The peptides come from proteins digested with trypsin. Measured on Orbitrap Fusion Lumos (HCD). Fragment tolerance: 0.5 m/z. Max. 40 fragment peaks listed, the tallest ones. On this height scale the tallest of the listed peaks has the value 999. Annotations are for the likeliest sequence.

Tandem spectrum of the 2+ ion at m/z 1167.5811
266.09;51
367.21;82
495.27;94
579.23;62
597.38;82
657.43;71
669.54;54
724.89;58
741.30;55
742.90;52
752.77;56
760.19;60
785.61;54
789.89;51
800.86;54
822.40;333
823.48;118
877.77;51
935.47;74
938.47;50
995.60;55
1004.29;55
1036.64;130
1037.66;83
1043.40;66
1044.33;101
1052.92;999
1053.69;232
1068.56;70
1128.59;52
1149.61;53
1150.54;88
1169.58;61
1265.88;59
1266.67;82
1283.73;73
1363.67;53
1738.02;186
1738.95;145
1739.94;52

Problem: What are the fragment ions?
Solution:
mz,ion
495.27,y4
579.23,b6-18
597.38,b6
822.40,y7
823.48,y7 iso1
935.47,y8
1004.29,y18^2+
1036.64,y9
1037.66,y9 iso1
1052.92,y19^2+
1149.61,y10
1363.67,y12
1738.02,y15
1738.95,y15 iso1

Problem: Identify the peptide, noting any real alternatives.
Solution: {"TEPPATPNYTLITLPDDGYQK": 0.99}

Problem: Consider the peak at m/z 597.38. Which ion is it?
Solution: The peak at m/z 597.38 is the ion b6, which here means the first 6 residues (TEPPAT), charge 1+.

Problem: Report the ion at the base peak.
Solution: m/z: 1052.92 | Ion: y19^2+ | Description: the last 19 residues (PPATPNYTLITLPDDGYQK), charge 2+